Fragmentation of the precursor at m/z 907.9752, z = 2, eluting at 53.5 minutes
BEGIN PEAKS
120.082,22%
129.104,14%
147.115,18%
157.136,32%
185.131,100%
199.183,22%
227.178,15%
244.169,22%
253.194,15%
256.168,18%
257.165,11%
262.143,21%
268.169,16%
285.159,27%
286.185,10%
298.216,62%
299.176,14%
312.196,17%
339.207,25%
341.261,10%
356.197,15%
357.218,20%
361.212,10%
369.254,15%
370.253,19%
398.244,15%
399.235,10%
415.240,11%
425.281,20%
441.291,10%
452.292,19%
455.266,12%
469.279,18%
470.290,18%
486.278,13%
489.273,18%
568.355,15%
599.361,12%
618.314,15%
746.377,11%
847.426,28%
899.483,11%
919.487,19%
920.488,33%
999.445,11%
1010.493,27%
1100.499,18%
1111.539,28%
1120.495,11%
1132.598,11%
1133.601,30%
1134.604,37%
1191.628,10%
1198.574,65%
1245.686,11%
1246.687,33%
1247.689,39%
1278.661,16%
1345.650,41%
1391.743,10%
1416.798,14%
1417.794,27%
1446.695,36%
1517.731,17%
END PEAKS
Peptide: IALATFSTYTQEQVDK 0.99
Mods: none | Chemical formula: C81H127N19O28 | Calculated monoisotopic mass: 1813.9098 Da | Precursor mass error: +14.3 ppm | Explained intensity: 48% | Bond coverage: 14 of 15 | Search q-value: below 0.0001 | Protein match: Aldehyde-alcohol dehydrogenase (adhE, A0ABS7V234) | Position in protein: 39-54 | Taxon: Leuconostoc gelidum
Fragment annotation:
120.082  imm. F
129.104  y(1)-H2O
147.115  y(1)
157.136  a(2)
185.131  b(2)
256.168  ALA internal
262.143  y(2)
298.216  b(3)
341.261  a(4)
357.218  ALAT internal
361.212  y(3)
369.254  b(4)
452.292  b(5)-H2O
489.273  y(4)
599.361  b(6)-H2O
618.314  y(5)
746.377  y(6)
847.426  y(7)
1010.493  y(8)
1111.539  y(9)
1198.574  y(10)
1345.650  y(11)
1446.695  y(12)
1517.731  y(13)
Probable co-eluting peptide: LAGGVAVINVGAATETELK, 2+, precursor 907.02. Ions: b(4) 299.176, b(5) 398.244, b(6) 469.279, b(7) 568.355, y(9) 919.487, y(11) 1132.598, y(12) 1245.686

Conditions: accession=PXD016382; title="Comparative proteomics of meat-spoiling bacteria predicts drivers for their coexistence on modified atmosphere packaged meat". Cleaved with trypsin. Spectra were recorded on Q Exactive HF-X using HCD fragmentation.